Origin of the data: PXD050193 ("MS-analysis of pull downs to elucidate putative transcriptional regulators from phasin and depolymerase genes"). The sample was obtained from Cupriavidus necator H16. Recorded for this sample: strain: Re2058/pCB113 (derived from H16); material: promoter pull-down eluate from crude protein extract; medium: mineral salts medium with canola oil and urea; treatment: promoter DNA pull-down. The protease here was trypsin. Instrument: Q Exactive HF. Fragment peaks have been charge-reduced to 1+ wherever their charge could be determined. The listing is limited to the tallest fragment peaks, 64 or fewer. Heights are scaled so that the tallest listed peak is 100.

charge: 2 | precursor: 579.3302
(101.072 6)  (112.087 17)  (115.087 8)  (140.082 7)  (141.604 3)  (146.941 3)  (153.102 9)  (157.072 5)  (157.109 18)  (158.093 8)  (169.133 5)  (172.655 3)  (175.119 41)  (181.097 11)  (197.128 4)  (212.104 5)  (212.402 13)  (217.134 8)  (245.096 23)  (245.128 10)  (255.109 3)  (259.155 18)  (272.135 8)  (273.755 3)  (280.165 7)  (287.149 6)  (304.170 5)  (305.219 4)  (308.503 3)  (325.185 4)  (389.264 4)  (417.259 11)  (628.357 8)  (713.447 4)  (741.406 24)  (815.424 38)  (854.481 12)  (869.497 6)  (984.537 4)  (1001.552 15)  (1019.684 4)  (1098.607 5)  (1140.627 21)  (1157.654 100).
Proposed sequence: RFLPNLQNR - very strong, 99%
Theoretical neutral mass: 1156.6465 Da
Precursor error: -0.6 ppm
Explained intensity: 56%
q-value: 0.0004
Source protein: Large ribosomal subunit protein bL28 (rpmB, Q0K7B2)
Protein's organism: Cupriavidus necator
Neutral mass: 1156.646 Da
Interpreted peaks: y1 = 175.119, y6 = 741.406, y7 = 854.481, y8 = 1001.552, b3 = 417.259, b5 = 628.357, b7 = 869.497, y1-H2O = 157.109, y1-NH3 = 158.093, y2-NH3 = 272.135, y8-NH3 = 984.537, b2-NH3 = 287.149, a3 = 389.264, precursor = 1157.654, internal-LPN = 325.185, Q immonium = 101.072, R-NH3 immonium = 112.087